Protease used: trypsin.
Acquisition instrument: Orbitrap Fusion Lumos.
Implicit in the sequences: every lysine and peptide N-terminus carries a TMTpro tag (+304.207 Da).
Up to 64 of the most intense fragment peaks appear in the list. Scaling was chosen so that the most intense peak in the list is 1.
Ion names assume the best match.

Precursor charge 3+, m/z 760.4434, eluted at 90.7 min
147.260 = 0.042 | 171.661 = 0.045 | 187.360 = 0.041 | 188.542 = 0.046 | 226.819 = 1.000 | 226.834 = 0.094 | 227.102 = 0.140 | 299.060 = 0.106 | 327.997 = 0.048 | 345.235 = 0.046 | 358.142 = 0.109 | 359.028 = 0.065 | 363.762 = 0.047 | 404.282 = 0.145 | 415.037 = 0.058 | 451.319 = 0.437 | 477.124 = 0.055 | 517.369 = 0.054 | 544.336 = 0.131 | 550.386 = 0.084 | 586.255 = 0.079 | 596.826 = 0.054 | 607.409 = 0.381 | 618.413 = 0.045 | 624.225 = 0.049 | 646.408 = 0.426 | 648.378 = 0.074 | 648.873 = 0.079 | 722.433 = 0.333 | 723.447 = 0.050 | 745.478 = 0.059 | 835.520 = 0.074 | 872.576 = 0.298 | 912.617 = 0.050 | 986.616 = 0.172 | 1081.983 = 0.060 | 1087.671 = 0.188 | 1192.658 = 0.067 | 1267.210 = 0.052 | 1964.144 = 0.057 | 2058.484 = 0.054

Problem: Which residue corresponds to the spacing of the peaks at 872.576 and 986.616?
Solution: The gap comes to 114.040. The residue that fits is asparagine (N), residue mass 114.043.

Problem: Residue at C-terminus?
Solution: That is lysine (K).

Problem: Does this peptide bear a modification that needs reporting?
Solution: Modified: yes (deamidation on N12).

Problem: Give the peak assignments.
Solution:
451.319  y1 +K
550.386  y2 +V
607.409  y3 +G
722.433  y4 +N(deam)
835.520  y5 +L
1192.658  y8 +PEM
596.826  y8(2+)
404.282  b1 +V
517.369  b2 +L
646.408  b3 +E
872.576  b5 +LI
986.616  b6 +N
1087.671  b7 +T
618.413  a3
227.102  internal PE
358.142  internal PEM
586.255  internal PEMLN(deam)

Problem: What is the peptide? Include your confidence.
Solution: {"VLELINTPEMLN(deam)GVK": "99%"}

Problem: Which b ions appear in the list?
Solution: b1, b2, b3, b5, b6 and b7.

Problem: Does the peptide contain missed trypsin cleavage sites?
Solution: No site was missed.

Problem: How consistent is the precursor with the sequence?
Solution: The mass error is -0.9 ppm, as the calculated m/z is 760.4441.

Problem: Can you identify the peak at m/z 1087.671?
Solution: m/z 1087.671: b7, the first 7 residues (VLELINT), charge 1+.